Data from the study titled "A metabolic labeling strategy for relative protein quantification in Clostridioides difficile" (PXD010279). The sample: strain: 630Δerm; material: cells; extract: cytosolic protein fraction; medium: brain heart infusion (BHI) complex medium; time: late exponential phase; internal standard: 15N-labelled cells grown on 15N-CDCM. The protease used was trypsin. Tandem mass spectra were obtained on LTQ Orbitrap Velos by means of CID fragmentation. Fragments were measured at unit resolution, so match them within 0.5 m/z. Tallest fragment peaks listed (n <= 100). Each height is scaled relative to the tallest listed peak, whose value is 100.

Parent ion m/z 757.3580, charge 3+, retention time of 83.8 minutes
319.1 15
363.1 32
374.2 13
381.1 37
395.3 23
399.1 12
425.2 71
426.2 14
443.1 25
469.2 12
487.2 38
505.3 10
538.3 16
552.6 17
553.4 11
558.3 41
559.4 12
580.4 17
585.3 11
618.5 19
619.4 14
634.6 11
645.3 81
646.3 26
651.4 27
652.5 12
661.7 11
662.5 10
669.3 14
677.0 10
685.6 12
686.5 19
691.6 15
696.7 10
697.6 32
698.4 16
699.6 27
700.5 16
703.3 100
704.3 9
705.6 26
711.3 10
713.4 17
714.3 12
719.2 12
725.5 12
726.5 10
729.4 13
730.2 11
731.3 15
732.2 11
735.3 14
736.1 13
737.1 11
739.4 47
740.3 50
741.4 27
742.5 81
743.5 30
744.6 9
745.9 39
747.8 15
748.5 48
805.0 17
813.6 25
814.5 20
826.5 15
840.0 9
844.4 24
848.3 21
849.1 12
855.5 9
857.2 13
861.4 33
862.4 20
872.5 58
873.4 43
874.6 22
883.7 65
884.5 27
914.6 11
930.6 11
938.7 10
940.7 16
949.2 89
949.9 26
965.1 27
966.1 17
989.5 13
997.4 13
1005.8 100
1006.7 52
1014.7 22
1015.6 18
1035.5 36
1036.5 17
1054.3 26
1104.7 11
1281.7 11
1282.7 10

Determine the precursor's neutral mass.
2269.052 Da; that is (m/z − 1.00728) times 3.

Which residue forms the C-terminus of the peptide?
Arginine [R].

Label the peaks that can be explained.
y(3)+ = 395.3, y(4)+ = 558.3, y(5)+ = 645.3, y(7)+ = 872.5, y(8)+ = 1035.5, y(10)+ = 1281.7, y(11)++ = 705.6, y(13)++ = 826.5, y(14)++ = 883.7, y(15)++ = 949.2, y(16)++ = 1005.8, y(17)++ = 1054.3, y(17)+++ = 703.3, b(3)+ = 374.2, b(4)+ = 505.3, b(7)+ = 861.4, b(8)+ = 989.5, b(10)++ = 618.5, b(13)++ = 813.6, b(14)++ = 857.2, b(15)++ = 938.7, y(7)-NH3+ = 855.5, b(6)-NH3+ = 731.3, b(7)-NH3+ = 844.4, y(4)+ iso1 = 559.4, y(5)+ iso1 = 646.3, b(7)+ iso1 = 862.4, y(8)+ iso1 = 1036.5, y(10)+ iso1 = 1282.7

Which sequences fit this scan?
YPLMNEIKDMYLNSYYGR (99%)

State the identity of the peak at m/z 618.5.
mz=618.5; ion=b(10)++; description=the first 10 residues (YPLMNEIKDM), charge 2+

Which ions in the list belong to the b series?
b3, b4, b7, b8, b10, b13, b14 and b15.

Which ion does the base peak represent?
m/z 1005.8: y(16)++, the last 16 residues (LMNEIKDMYLNSYYGR), charge 2+.

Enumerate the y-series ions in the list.
y3, y4, y5, y7, y8, y10, y11, y13, y14, y15, y16 and y17.